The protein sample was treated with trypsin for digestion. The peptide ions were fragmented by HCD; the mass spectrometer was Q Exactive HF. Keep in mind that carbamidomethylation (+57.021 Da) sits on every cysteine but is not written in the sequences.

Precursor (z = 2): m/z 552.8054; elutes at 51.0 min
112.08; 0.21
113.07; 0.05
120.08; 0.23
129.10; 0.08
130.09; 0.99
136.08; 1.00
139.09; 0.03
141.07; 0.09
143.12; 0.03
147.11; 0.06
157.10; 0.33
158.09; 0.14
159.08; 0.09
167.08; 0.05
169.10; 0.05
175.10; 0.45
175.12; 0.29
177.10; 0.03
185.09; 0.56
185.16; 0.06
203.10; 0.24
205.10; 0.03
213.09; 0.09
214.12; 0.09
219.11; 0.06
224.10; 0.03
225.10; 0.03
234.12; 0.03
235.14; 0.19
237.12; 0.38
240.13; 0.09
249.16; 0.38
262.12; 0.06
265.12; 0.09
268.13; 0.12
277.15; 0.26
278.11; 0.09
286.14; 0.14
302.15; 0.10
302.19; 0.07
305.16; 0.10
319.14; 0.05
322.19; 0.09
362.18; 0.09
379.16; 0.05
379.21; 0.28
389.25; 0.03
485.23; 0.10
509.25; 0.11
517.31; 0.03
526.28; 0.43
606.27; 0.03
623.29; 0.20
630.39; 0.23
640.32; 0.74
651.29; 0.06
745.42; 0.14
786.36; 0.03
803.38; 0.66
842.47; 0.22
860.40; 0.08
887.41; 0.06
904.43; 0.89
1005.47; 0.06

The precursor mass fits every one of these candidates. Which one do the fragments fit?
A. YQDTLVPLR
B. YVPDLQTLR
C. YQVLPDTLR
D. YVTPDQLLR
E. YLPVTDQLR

YVPDLQTLR, choice B. How many b and y ions match? 1 for A, 6 for B, 2 for C, 2 for D and 2 for E.

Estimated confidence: 0.99
Peak labels: 136.08 [imm Y], 175.12 [y1], 630.39 [y5], 842.47 [y7], 235.14 [a2], 158.09 [y1-NH3], 745.42 [y6], 517.31 [y4], 389.25 [y3]
Another precursor seems to contribute: TTTYNFGFR, 2+, precursor 553.77. Ions: 203.10 [b2], 322.19 [y2], 379.21 [y3], 526.28 [y4], 640.32 [y5], 803.38 [y6], 904.43 [y7], 1005.47 [y8]